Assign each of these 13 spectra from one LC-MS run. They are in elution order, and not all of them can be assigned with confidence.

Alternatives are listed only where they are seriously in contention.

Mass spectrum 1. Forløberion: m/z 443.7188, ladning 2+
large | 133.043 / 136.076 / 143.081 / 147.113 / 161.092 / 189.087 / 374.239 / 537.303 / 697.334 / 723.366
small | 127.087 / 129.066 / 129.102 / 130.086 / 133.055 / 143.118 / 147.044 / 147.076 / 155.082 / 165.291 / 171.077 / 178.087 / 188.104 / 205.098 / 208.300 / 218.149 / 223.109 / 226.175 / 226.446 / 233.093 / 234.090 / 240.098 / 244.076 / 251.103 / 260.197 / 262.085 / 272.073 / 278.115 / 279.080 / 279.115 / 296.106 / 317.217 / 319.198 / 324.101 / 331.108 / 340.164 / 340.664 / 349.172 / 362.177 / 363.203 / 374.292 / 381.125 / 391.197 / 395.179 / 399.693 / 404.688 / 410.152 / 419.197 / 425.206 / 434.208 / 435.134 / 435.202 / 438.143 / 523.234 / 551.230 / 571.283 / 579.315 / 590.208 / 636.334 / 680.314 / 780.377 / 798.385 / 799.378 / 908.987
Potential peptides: {"YSGPYTAK": 0.99}
Error: -0.2 ppm | Bonds covered: 6 of 7 | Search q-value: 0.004 | Protein match: Fibrinogen-like protein 1 (FGL1, Q08830) | Location: 271-278 | Order not fixed by the main ion series: P4-Y5
Interpreted peaks: y1 147.113 | y2 218.149 | y3 319.198 | y5 579.315 | y6 636.334 | y7 723.366 | b2 251.103 | y1-H2O 129.102 | y1-NH3 130.086 | b2-H2O 233.093 | a2 223.109 | precursor-NH3 2+ 435.202 | imm(Y) 136.076

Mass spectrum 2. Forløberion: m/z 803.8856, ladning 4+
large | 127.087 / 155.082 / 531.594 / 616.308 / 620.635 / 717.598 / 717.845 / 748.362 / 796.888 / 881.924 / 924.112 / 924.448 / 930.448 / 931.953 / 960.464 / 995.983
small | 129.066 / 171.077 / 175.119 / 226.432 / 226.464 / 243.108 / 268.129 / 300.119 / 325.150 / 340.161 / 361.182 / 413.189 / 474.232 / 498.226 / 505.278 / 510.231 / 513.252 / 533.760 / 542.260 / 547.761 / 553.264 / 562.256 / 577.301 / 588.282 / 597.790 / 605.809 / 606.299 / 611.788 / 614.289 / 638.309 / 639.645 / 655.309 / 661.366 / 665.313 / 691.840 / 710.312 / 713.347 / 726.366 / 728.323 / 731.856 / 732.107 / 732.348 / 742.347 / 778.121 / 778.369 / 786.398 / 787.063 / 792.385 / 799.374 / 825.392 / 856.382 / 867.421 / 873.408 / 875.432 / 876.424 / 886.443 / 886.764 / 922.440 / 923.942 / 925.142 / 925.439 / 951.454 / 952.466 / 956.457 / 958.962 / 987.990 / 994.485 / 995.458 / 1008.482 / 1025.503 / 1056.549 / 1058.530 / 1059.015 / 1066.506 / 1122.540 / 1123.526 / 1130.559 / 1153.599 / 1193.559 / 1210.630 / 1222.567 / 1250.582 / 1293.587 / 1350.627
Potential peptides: none found

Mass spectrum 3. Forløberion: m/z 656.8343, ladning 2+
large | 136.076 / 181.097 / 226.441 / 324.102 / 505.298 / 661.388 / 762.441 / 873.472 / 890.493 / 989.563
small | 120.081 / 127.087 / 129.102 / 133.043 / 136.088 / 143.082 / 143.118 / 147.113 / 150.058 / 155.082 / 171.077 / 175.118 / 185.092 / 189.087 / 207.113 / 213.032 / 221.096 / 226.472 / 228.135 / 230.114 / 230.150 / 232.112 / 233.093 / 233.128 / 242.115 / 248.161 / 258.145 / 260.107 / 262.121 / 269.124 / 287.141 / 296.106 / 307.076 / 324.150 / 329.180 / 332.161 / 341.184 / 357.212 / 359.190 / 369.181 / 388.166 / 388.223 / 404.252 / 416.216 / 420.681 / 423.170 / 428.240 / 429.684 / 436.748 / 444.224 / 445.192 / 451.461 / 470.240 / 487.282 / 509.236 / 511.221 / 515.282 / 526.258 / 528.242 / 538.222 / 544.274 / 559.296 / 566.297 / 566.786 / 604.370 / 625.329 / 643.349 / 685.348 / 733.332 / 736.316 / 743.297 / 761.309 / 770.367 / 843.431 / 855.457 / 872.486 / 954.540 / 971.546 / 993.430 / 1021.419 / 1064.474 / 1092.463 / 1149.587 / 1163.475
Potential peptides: {"YC[Carbamidomethyl]VQTGVTGVTK": 0.99}
Error: +3.6 ppm | Bonds covered: 10 of 11 | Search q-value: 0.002 | Protein match: Laminin subunit gamma-1 (LAMC1, P11047) | Location: 76-87 | Order not fixed by the main ion series: G9-V10
Interpreted peaks: y1 147.113 | y2 248.161 | y4 404.252 | y5 505.298 | y6 604.370 | y7 661.388 | y8 762.441 | y9 890.493 | y10 989.563 | y11 1149.587 | b2 324.102 | b3 423.170 | y1-H2O 129.102 | y2-H2O 230.150 | y5-H2O 487.282 | y9-H2O 872.486 | y9-NH3 873.472 | y9-H2O 2+ 436.748 | y10-H2O 971.546 | y11-H2O 2+ 566.297 | y11-NH3 2+ 566.786 | a2 296.106 | internal-VQ 228.135 | internal-QT 230.114 | internal-C[Carbamidomethyl]V-CO 232.112 | internal-TGV 258.145 | internal-C[Carbamidomethyl]V 260.107 | internal-VQT 329.180 | internal-VTGV 357.212 | internal-TGVT 359.190 | internal-C[Carbamidomethyl]VQ 388.166 | imm(C(cam)) 133.043 | imm(Y) 136.076

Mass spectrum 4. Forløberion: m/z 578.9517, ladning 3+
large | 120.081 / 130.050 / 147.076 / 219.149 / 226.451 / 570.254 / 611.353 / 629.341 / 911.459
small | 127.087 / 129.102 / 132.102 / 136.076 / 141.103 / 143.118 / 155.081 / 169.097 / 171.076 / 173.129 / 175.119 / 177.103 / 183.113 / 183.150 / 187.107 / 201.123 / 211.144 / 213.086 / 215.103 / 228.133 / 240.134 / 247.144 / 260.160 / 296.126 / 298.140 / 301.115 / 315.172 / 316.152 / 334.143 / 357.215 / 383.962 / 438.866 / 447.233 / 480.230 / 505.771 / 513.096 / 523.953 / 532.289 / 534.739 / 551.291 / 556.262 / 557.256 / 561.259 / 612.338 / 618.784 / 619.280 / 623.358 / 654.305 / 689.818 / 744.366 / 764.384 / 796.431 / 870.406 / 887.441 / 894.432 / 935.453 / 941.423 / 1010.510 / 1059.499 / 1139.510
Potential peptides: {"LNVHYHC[Carbamidomethyl]SGAPAAPLQ": 0.99}
Error: +1.4 ppm | Bonds covered: 9 of 15 | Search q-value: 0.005 | Protein match: Calcium/calmodulin-dependent protein kinase type II subunit gamma (CAMK2G, Q13555) | Location: 543-558 | Order not fixed by the main ion series: L1-N2, V3-H6, C7-G9
Interpreted peaks: y1 147.076 | y2 260.160 | y3 357.215 | b2 228.133 | b6 764.384 | b9 2+ 534.739 | b10 1139.510 | b10 2+ 570.254 | b11 2+ 618.784 | b12 2+ 654.305 | b13 2+ 689.818 | y1-NH3 130.050 | b4-NH3 447.233 | b10-H2O 2+ 561.259 | internal-APA 240.134 | imm(Y) 136.076 | b11 2+ 13C 619.280

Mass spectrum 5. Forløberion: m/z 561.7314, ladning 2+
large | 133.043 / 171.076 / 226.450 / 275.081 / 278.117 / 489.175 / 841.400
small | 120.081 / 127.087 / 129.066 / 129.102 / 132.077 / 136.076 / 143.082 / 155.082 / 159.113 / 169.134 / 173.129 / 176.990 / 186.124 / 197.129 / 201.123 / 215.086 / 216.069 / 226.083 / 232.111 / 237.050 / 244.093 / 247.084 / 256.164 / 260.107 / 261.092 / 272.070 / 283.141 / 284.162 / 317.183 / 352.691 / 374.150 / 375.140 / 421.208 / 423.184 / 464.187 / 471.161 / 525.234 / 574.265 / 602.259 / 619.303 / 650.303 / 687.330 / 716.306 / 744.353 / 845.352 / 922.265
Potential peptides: {"NC[Carbamidomethyl]VDINEC[Carbamidomethyl]V": 0.99}
Error: +0.1 ppm | Bonds covered: 6 of 8 | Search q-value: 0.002 | Protein match: Fibrillin-1 (FBN1, P35555) | Location: 762-770 | Order not fixed by the main ion series: N1-C2, C8-V9
Interpreted peaks: y2 278.117 | b2 275.081 | b3 374.150 | b4 489.175 | b5 602.259 | b6 716.306 | b7 845.352 | y2-H2O 260.107 | b4-H2O 471.161 | a2 247.084 | a5 574.265 | imm(C(cam)) 133.043

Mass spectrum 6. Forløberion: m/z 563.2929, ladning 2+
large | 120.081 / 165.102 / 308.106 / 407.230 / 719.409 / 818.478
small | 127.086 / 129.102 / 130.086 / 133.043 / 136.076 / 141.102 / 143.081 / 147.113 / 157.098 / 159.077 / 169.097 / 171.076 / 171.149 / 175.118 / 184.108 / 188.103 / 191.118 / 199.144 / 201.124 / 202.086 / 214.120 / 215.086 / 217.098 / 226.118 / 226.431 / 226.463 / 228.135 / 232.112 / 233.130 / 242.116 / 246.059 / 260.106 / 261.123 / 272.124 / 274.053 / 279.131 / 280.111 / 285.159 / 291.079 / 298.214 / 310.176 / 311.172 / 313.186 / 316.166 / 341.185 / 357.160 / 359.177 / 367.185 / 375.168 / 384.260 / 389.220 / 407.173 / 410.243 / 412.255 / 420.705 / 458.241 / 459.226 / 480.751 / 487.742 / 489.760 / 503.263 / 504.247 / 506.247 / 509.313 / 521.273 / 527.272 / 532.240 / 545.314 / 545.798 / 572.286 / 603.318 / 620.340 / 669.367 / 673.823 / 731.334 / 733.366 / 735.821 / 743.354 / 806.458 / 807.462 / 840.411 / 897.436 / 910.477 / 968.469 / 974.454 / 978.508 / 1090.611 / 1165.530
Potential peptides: {"FC[Carbamidomethyl]VVVNPYK": 0.99}
Error: +2.1 ppm | Bonds covered: 8 of 8 | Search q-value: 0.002 | Protein match: Myosin-11 (MYH11, P35749) | Location: 121-129 | Order not fixed by the main ion series: none
Interpreted peaks: y1 147.113 | y2 310.176 | y3 407.230 | y4 521.273 | y5 620.340 | y6 719.409 | y7 818.478 | y8 978.508 | y8 2+ 489.760 | b2 308.106 | b3 407.173 | b4 506.247 | y1-H2O 129.102 | y1-NH3 130.086 | y3-H2O 389.220 | y4-H2O 503.263 | y4-NH3 504.247 | y5-NH3 603.318 | a2 280.111 | internal-VV-CO 171.149 | internal-VV 199.144 | internal-VN 214.120 | internal-C[Carbamidomethyl]V-CO 232.112 | internal-PY-CO 233.130 | internal-C[Carbamidomethyl]V 260.106 | internal-PY 261.123 | internal-VVV 298.214 | internal-VNP 311.172 | internal-VVN 313.186 | internal-C[Carbamidomethyl]VV 359.177 | internal-NPY 375.168 | internal-VVNP 410.243 | internal-VVVN 412.255 | internal-C[Carbamidomethyl]VVV 458.241 | imm(F) 120.081 | imm(C(cam)) 133.043 | imm(Y) 136.076

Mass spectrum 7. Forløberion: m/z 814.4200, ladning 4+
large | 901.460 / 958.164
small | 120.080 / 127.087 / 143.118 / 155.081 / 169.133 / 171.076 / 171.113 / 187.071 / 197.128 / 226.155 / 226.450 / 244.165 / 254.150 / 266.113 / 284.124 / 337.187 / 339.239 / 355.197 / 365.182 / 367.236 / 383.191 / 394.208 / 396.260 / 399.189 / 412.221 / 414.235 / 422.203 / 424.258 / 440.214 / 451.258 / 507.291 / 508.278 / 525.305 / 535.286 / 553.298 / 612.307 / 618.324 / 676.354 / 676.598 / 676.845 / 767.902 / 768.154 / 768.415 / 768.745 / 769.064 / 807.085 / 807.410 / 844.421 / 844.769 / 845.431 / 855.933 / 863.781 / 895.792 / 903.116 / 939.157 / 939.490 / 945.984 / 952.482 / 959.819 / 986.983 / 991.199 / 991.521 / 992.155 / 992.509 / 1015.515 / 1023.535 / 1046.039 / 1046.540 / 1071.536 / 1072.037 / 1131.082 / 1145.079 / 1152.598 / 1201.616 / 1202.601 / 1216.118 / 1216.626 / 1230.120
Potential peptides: {"EGPVGLP[Oxidation]GIDGRP[Oxidation]GPIGPAGARGEP[Oxidation]GNIGFP[Oxidation]GPK": 0.35}
Interpreted peaks: y2 244.165 | y4 414.235 | y6 618.324 | y10 1015.515 | y18 2+ 855.933 | y22 2+ 1046.039 | y24 2+ 1152.598 | y25 3+ 807.085 | y26 3+ 844.769 | y27 3+ 863.781 | y28 3+ 901.460 | y29 3+ 939.157 | y30 3+ 958.164 | y32 3+ 1023.535 | y32 4+ 767.902 | b2 187.071 | b3 284.124 | b4 383.191 | b5 440.214 | b6 553.298 | y2-H2O 226.155 | y20-NH3 2+ 952.482 | b3-H2O 266.113 | b4-H2O 365.182 | b5-H2O 422.203 | b6-H2O 535.286 | a4 355.197 | a5 412.221 | a6 525.305 | internal-GP-CO 127.087 | internal-GL-CO 143.118 | internal-GP 155.081 | internal-PV-CO 169.133 | internal-P[Oxidation]G 171.076 | internal-GL 171.113 | internal-PV 197.128 | internal-GPV 254.150 | internal-PVGL 367.236 | internal-P[Oxidation]GID 399.189 | internal-P[Oxidation]GIDGR 612.307 | imm(F) 120.080 | y32 4+ 13C 768.154 | y29 3+ 13C 939.490 | y22 2+ 13C 1046.540

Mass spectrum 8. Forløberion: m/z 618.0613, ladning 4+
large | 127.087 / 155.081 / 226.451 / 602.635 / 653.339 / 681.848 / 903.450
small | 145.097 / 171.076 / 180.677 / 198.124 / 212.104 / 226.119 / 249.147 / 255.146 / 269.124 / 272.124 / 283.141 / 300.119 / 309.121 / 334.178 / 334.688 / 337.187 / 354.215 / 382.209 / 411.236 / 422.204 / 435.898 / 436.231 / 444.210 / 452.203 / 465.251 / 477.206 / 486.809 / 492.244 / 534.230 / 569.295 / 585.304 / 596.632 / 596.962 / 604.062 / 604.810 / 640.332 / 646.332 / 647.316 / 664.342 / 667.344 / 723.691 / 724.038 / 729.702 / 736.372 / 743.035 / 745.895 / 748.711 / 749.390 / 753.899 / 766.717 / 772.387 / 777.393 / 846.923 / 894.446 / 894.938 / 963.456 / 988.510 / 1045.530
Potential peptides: {"GPAGPNGIP[Oxidation]GEKGP[Oxidation]AGERGAP[Oxidation]GPAGPR": 0.70}
Interpreted peaks: y5 2+ 249.147 | y7 667.344 | y7 2+ 334.178 | y12 2+ 569.295 | y13 2+ 604.810 | y16 2+ 753.899 | y18 2+ 846.923 | y19 2+ 903.450 | y19 3+ 602.635 | y20 3+ 640.332 | y21 2+ 988.510 | y22 2+ 1045.530 | y23 3+ 729.702 | y24 3+ 748.711 | y25 3+ 772.387 | b2 155.081 | b3 226.119 | b4 283.141 | b8 664.342 | b9 777.393 | b11 963.456 | y2-NH3 255.146 | y19-H2O 2+ 894.446 | y19-NH3 2+ 894.938 | b6-NH3 477.206 | b7-NH3 534.230 | b8-H2O 646.332 | b8-NH3 647.316 | a2 127.087 | a3 198.124 | internal-P[Oxidation]G 171.076 | internal-PN 212.104 | internal-GPN 269.124 | internal-P[Oxidation]GE 300.119 | internal-PNGI 382.209

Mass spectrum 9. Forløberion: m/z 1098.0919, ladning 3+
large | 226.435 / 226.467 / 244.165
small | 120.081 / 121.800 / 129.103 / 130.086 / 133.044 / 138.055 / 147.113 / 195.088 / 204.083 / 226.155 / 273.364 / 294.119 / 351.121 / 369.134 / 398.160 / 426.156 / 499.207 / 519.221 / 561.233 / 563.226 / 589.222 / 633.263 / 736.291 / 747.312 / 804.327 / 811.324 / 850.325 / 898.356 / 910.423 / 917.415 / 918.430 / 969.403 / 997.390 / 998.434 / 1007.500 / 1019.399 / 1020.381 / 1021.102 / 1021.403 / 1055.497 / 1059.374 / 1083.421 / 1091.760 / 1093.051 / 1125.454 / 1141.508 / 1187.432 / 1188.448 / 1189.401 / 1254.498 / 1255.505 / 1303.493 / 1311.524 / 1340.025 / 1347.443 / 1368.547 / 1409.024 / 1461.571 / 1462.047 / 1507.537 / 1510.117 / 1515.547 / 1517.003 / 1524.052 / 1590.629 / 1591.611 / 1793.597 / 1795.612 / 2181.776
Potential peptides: {"C[Carbamidomethyl]AHGYFNFQEGGC[Carbamidomethyl]TAC[Carbamidomethyl]EC[Carbamidomethyl]SHLGNNC[Carbamidomethyl]DPK isolated at M+2": 0.99}
Bonds covered: 19 of 27 | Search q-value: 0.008 | Protein match: Laminin subunit alpha-2 (LAMA2, P24043) | Location: 999-1026 | Order not fixed by the main ion series: C1-H3, C13-A15, C16-C18, S19-H20, C25-D26
Interpreted peaks: y1 147.113 | y2 244.165 | y4 519.221 | y5 633.263 | y6 747.312 | y7 804.327 | y8 917.415 | y10 1141.508 | y13 1590.629 | y19 2+ 1083.421 | y25 2+ 1461.571 | b3 369.134 | b4 426.156 | b5 589.222 | b6 736.291 | b7 850.325 | b8 997.390 | b8 2+ 499.207 | b9 1125.454 | b9 2+ 563.226 | b10 1254.498 | b11 1311.524 | b12 1368.547 | b20 2+ 1187.432 | b26 2+ 1524.052 | y1-H2O 129.103 | y1-NH3 130.086 | y2-H2O 226.155 | b3-H2O 351.121 | b26-NH3 2+ 1515.547 | a1 133.044 | a2 204.083 | a4 398.160 | a8 969.403 | precursor-NH3 3+ 1091.760 | internal-HG 195.088 | imm(F) 120.081 | b10 13C 1255.505

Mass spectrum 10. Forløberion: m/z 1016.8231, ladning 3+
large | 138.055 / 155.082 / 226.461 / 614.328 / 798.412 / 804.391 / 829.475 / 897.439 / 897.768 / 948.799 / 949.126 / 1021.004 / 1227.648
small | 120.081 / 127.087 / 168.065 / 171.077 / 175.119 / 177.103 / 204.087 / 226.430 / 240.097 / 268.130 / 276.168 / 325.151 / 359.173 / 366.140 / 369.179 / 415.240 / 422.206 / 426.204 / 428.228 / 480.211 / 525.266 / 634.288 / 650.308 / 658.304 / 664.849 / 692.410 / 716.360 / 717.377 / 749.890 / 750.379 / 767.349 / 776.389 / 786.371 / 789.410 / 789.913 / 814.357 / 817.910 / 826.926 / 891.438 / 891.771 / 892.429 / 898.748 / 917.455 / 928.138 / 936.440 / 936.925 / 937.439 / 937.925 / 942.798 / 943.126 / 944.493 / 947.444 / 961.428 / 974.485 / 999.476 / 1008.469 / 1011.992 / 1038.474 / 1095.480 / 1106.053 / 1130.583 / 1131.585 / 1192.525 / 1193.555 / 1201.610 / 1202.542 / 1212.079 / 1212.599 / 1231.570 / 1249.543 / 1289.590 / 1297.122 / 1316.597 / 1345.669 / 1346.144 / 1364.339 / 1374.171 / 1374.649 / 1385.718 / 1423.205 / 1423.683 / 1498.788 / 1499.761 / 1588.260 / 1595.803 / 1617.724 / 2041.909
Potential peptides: {"GFPGPP[Oxidation]GPDGLP[Oxidation]GSMGPP[Oxidation]GTPSVDHGFLVTR": 0.65, "GFPGPP[Oxidation]GPDGLPGSM[Oxidation]GPP[Oxidation]GTPSVDHGFLVTR": 0.05}
Interpreted peaks for the leading candidate: y1 175.119 | y2 276.168 | y6 692.410 | y7 829.475 | y7 2+ 415.240 | y8 944.493 | y10 1130.583 | y11 1227.648 | y11 2+ 614.328 | y12 2+ 664.849 | y13 1385.718 | y14 1498.788 | y14 2+ 749.890 | y15 1595.803 | y15 2+ 798.412 | y16 2+ 826.926 | y17 2+ 892.429 | y20 2+ 1021.004 | y22 2+ 1106.053 | y24 2+ 1212.079 | y26 2+ 1297.122 | y27 2+ 1345.669 | y28 2+ 1374.171 | y29 3+ 948.799 | b4 359.173 | b11 1008.469 | y15-H2O 2+ 789.410 | y15-NH3 2+ 789.913 | y16-H2O 2+ 817.910 | y20-H2O 2+ 1011.992 | y25-H2O 2+ 1231.570 | a2 177.103 | internal-GPP[Oxidation] 268.130 | internal-GPP[Oxidation]G 325.151 | internal-PP[Oxidation]GT 369.179 | internal-PGPP[Oxidation]G 422.206 | internal-PP[Oxidation]GPD 480.211 | imm(F) 120.081 | y29 3+ 13C 949.126 | y10 13C 1131.585

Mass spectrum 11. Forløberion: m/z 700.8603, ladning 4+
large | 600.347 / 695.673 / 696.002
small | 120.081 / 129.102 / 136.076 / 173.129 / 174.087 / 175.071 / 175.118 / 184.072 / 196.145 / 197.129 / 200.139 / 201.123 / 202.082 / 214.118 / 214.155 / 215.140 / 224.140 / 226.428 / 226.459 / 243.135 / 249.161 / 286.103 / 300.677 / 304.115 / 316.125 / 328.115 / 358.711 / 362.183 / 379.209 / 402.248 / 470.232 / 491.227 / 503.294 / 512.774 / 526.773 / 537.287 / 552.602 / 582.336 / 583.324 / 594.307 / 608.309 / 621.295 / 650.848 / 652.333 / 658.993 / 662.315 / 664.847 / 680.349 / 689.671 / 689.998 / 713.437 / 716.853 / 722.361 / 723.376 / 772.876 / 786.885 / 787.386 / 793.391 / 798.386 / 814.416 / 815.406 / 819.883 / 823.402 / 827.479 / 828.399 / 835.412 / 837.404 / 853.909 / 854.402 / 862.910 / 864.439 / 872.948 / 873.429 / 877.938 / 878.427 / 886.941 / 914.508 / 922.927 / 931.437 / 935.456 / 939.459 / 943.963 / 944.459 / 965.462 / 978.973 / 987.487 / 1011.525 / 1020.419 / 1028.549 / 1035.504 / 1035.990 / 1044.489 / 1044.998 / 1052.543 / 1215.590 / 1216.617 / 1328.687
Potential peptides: {"SSELEKHQLYIDETVNSNIPTNLR": 0.99}
Error: +2.9 ppm | Bonds covered: 17 of 23 | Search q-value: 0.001 | Protein match: Fibrinogen beta chain (FGB, P02675) | Location: 173-196 | Order not fixed by the main ion series: L4-Q8, N22-L23
Interpreted peaks: y1 175.118 | y3 402.248 | y4 503.294 | y5 600.347 | y5 2+ 300.677 | y6 713.437 | y7 827.479 | y8 914.508 | y9 1028.549 | b2 175.071 | b3 304.115 | b8 939.459 | b8 2+ 470.232 | b9 1052.543 | b9 2+ 526.773 | b10 1215.590 | b10 2+ 608.309 | b11 1328.687 | b11 2+ 664.847 | b12 2+ 722.361 | b13 2+ 786.885 | b14 2+ 837.404 | b15 2+ 886.941 | b16 2+ 943.963 | b17 2+ 987.487 | b18 2+ 1044.489 | y5-H2O 582.336 | y5-NH3 583.324 | y9-NH3 1011.525 | b3-H2O 286.103 | b7-H2O 793.391 | b9-NH3 1035.504 | b14-H2O 2+ 828.399 | b15-H2O 2+ 877.938 | b15-NH3 2+ 878.427 | b16-NH3 2+ 935.456 | b17-NH3 2+ 978.973 | b18-NH3 2+ 1035.990 | internal-TV-CO 173.129 | internal-NS-CO 174.087 | internal-NS-H2O 184.072 | internal-TV 201.123 | internal-NS 202.082 | internal-VN 214.118 | internal-EL-CO 215.140 | internal-EL 243.135 | internal-NSN 316.125 | internal-HQL 379.209 | imm(Y) 136.076 | b13 2+ 13C 787.386 | b16 2+ 13C 944.459 | b18 2+ 13C 1044.998

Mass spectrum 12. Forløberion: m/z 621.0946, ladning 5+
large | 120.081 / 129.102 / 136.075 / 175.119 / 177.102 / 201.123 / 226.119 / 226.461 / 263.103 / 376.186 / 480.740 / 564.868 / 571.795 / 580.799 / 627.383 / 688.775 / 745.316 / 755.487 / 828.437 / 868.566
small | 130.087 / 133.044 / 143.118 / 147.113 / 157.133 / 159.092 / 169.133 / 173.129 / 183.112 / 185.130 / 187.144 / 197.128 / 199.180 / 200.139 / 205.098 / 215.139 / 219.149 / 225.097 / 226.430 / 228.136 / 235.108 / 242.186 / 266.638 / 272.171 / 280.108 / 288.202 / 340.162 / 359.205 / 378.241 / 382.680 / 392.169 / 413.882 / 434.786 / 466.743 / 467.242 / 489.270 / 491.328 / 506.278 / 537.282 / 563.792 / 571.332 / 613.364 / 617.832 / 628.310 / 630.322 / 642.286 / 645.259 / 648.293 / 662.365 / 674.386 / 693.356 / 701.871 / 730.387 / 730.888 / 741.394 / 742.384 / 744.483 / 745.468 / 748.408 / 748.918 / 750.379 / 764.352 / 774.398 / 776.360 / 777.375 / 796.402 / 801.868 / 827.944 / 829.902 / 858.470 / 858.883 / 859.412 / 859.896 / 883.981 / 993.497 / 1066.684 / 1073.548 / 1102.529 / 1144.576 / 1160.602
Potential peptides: {"HSLGHMTPVLSPQNLLSC[Carbamidomethyl]DTHQQQGC[Carbamidomethyl]R": 0.99}
Error: -0.7 ppm | Bonds covered: 15 of 26 | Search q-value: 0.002 | Protein match: Tubulointerstitial nephritis antigen-like (TINAGL1, Q9GZM7) | Location: 245-271 | Order not fixed by the main ion series: H1-S2, L3-H5, M6-T7, P8-V9, P12-Q13, C18-H21, G25-C26
Interpreted peaks: y1 175.119 | y3 392.169 | y5 648.293 | y6 776.360 | y10 2+ 645.259 | y11 2+ 688.775 | y12 2+ 745.316 | y13 2+ 801.868 | y14 2+ 858.883 | b2 225.097 | b5 2+ 266.638 | b7 764.352 | b7 2+ 382.680 | b9 2+ 480.740 | b10 1073.548 | b10 2+ 537.282 | b11 1160.602 | b11 2+ 580.799 | b13 2+ 693.356 | b14 2+ 750.379 | b11-H2O 2+ 571.795 | internal-PQN 340.162 | imm(C(cam)) 133.044

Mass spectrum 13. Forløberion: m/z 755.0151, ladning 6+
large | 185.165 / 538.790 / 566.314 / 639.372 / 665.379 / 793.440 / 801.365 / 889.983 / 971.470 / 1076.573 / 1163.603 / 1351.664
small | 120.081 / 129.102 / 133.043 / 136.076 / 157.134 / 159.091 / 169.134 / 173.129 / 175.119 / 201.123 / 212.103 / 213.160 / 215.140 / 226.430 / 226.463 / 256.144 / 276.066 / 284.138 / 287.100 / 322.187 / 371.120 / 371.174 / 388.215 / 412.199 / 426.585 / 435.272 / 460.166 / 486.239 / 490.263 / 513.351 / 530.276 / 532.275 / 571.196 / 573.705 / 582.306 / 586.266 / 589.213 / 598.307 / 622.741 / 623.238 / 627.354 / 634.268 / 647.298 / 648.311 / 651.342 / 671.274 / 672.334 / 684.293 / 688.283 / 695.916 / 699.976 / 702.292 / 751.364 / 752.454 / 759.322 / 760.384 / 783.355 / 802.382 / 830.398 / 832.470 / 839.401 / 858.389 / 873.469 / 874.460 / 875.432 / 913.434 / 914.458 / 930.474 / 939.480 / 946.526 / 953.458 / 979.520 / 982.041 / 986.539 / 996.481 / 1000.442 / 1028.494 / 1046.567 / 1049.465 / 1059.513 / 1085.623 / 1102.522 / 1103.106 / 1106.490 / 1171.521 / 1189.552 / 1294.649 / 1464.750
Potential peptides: {"C[Carbamidomethyl]DTC[Carbamidomethyl]SQQHQVPVPGGPVGHSIHC[Carbamidomethyl]EVC[Carbamidomethyl]DHC[Carbamidomethyl]VVLLLDDLER isolated at M+2": 0.90}
Bonds covered: 11 of 38 | Protein match: Laminin subunit alpha-5 (LAMA5, O15230) | Location: 2142-2180 | Order not fixed by the main ion series: C1-D2, T3-V10, P13-V30, D36-E38
Interpreted peaks: y1 175.119 | y4 532.275 | y5 647.298 | y6 760.384 | y7 873.469 | y8 986.539 | y9 1085.623 | y27 3+ 1028.494 | b2 276.066 | b10 2+ 622.741 | b11 2+ 671.274 | y12-NH3 1464.750 | y19-NH3 2+ 1189.552 | a1 133.043 | b10 2+ 13C 623.238

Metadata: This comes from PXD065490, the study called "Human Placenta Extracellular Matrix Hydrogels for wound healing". The sample derives from Homo sapiens. Conditions of this sample: material: decellularized placental extracellular matrix. Enzyme used for proteolysis: trypsin. Data were collected on Orbitrap Exploris 480.